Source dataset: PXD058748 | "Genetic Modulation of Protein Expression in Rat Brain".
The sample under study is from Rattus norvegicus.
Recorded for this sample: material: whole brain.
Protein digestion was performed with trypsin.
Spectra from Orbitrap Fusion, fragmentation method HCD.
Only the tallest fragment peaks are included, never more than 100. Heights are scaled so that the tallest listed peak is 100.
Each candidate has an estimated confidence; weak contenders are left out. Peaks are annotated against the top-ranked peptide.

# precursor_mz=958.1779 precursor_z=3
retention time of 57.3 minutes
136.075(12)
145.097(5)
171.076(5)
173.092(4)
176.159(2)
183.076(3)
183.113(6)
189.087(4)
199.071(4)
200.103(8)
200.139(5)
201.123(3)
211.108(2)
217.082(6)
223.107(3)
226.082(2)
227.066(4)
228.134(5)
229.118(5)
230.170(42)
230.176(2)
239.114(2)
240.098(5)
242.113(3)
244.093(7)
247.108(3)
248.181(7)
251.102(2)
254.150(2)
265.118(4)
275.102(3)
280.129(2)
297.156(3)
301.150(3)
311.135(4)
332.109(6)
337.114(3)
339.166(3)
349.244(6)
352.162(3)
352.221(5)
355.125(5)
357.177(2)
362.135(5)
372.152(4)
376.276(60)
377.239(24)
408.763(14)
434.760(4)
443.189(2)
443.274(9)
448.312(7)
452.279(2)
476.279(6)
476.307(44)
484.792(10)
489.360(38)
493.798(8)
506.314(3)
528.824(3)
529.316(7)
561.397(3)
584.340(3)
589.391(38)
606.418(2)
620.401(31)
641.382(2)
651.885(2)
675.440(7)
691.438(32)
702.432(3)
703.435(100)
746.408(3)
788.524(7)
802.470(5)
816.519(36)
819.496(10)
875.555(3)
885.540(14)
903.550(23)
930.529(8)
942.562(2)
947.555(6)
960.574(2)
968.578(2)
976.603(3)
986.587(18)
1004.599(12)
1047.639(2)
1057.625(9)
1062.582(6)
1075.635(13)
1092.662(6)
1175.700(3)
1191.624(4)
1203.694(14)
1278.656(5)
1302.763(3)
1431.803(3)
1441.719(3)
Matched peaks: 376.276: y1 +K[+229.1629], 489.360: y2 +L, 620.401: y3 +M, 691.438: y4 +A, 819.496: y5 +Q, 947.555: y6 +Q, 1062.582: y7 +D, 1191.624: y8 +E, 1278.656: y9 +S, 1441.719: y10 +Y, 377.239: b1 +[+229.1629]-F, 476.307: b2 +V, 589.391: b3 +L, 703.435: b4 +N, 816.519: b5 +L, 903.550: b6 +S, 1004.599: b7 +T, 1075.635: b8 +A, 1203.694: b9 +Q, 1302.763: b10 +V, 1431.803: b11 +E, 802.470: y5-NH3, 930.529: y6-NH3, 885.540: b6-H2O, 986.587: b7-H2O, 1057.625: b8-H2O, 349.244: a1, 448.312: a2, 561.397: a3, 675.440: a4, 788.524: a5, 875.555: a6, 976.603: a7, 1047.639: a8, 1175.700: a9, 145.097: internal TA-CO, 171.076: internal ST-H2O, 173.092: internal TA, 183.113: internal LS-H2O, 189.087: internal ST, 199.071: internal SE-H2O, 200.103: internal AQ, 200.139: internal LN-CO, 201.123: internal LS, 211.108: internal VE-H2O, 217.082: internal SE, 223.107: internal YS-CO, 228.134: internal LN, 229.118: internal VE, 244.093: internal DQ, 251.102: internal YS, 301.150: internal TAQ, 332.109: internal SED, 339.166: internal QVE-H2O, 357.177: internal QVE, 372.152: internal DQQ, 443.189: internal DQQA, 136.075: Imm-Y, 230.170: whole tag
Best match: [+229.1629]-FVLNLSTAQVEYSEDQQAMLK[+229.1629]
Estimated confidence: 99%
PTMs: a TMT 6/10/11-plex tag on the N-terminus and a TMT 6/10/11-plex tag on K21 | Molecular formula: C122[13C]8H208N28[15N]2O40S | Precursor error: +0.9 ppm | Share of listed intensity explained: 82% | Backbone bonds with an ion: 20 of 20 | Protein's organism: Rattus norvegicus